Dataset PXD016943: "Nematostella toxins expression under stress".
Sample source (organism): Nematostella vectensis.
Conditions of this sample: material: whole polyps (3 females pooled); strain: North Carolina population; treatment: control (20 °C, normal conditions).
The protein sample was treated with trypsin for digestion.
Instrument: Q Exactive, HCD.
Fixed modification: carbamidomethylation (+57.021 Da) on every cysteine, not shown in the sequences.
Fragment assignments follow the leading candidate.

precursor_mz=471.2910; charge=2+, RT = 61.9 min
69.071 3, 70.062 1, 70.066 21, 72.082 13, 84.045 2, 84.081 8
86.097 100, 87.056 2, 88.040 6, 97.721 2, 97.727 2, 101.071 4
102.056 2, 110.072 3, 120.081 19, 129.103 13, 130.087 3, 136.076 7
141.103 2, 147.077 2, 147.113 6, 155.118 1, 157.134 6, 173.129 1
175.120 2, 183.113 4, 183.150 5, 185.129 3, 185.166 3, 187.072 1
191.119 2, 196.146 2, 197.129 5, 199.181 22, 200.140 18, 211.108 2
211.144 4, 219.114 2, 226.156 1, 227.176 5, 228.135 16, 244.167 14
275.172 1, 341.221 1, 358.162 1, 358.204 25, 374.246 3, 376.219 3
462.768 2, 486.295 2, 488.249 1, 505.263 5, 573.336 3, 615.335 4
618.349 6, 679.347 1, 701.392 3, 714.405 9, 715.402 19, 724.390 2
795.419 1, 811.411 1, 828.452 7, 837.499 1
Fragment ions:
86.10 immonium L/I
358.20 y(7)^2+
199.18 a(2)
70.07 immonium P
715.40 y(7)
200.14 y(2)-H2O
129.10 y(1)-H2O
84.08 immonium K-NH3
147.11 y(1)
618.35 y(6)
227.18 b(2)
183.15 int(LP-CO)
505.26 y(5)
211.14 int(LP)
130.09 y(1)-NH3
376.22 y(4)
102.06 immonium E
84.05 immonium E-H2O
275.17 y(3)
Candidate peptides: {"LLPLETGAK": "firm"}
PTMs: none | Molecular formula: C43H76N10O13 | Mass error: +8.6 ppm | Bonds covered: 6 of 8 | Source protein: Acyl-coenzyme A oxidase (NEMVEDRAFT_v1g86003, A7RLE0) | Taxon: Nematostella vectensis | Precursor neutral mass: 940.567 Da